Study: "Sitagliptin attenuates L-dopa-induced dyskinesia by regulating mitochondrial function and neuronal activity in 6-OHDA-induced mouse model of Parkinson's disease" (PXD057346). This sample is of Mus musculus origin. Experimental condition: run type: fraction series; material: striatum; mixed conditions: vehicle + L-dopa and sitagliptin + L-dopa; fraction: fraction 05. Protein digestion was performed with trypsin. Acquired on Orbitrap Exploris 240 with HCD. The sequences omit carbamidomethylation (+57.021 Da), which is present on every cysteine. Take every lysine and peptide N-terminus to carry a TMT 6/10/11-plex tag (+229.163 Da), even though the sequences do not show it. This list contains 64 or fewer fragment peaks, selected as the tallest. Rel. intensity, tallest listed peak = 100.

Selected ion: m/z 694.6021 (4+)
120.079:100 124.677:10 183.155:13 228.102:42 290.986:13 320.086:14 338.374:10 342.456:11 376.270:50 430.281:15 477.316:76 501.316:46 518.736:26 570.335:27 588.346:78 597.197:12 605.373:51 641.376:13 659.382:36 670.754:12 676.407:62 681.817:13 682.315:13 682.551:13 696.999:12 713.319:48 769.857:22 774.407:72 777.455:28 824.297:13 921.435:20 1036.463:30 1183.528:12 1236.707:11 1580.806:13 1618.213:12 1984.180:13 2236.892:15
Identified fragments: Imm-F at 120.079, b4 at 588.346, y2 at 477.316, b6 at 774.407, y4 at 676.407, y3 at 605.373, y1 at 376.270, b3 at 501.316, b5 at 659.382, b8 at 1036.463, y5 at 777.455, b4-H2O at 570.335, b7 at 921.435, b2 at 430.281, b5-H2O at 641.376, b9 at 1183.528
Match: SIASADM[Oxidation]DFNQLEAFLTAQTK - very high, 99%
Mods: oxidation on M7; Share of listed intensity explained: 67%; Backbone bonds with an ion: 13 of 20; Neutral mass: 2774.379 Da; Order taken from the database: S1-I2, N10-L16